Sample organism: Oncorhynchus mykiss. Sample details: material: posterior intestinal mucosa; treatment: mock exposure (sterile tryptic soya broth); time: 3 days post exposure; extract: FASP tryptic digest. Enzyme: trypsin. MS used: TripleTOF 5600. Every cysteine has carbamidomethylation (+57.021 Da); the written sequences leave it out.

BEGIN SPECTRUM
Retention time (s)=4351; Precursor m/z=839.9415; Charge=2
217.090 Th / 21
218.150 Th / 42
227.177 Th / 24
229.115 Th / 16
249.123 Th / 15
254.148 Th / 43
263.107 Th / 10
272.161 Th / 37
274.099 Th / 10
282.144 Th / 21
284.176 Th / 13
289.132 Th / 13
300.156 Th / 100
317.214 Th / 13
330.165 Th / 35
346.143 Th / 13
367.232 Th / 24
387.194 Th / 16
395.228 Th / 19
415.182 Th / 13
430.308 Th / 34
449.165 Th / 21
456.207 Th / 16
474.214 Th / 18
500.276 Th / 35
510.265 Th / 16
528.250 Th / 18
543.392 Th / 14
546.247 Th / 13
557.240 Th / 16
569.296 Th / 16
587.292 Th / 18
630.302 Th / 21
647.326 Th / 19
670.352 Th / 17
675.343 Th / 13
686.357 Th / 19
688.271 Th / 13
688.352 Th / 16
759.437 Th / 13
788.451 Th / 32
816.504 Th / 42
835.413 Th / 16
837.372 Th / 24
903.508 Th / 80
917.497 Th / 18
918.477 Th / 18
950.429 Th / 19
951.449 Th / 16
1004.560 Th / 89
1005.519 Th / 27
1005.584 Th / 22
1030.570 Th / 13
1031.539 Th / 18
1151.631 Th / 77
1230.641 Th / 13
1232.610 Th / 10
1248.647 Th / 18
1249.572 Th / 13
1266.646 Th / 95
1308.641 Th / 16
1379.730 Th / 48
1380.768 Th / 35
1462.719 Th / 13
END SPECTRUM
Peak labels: 218.150 (y2+ +AK), 317.214 (y3+ +V), 430.308 (y4+ +L), 543.392 (y5+ +L), 903.508 (y9+), 1004.560 (y10+ +T), 1151.631 (y11+ +F), 1266.646 (y12+ +D), 1379.730 (y13+ +I), 300.156 (b3+ +EGI), 675.343 (b6+ +IDF), 1249.572 (b12+), 1248.647 (y12-H2O+), 282.144 (b3-H2O+), 395.228 (b4-H2O+), 510.265 (b5-H2O+), 272.161 (a3+), 227.177 (II internal), 249.123 (FT internal), 330.165 (SEL internal)
Peptide matches:
1. EGIIDFTSGSELLVAK, probability 90%
Mass error: -8.4 ppm | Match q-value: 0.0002